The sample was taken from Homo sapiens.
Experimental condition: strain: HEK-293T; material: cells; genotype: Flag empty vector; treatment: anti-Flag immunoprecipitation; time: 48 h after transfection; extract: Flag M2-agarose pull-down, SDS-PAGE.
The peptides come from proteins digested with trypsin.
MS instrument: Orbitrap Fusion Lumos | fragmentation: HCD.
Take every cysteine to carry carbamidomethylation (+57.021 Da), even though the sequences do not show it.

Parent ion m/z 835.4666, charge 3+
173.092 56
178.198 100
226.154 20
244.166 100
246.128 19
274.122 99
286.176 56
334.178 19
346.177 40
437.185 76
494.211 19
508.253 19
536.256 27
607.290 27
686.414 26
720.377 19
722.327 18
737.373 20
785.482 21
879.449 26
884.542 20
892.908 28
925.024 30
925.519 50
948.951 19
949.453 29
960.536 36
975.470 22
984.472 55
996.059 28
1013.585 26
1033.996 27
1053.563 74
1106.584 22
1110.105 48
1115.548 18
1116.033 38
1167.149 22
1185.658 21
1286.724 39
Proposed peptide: not identified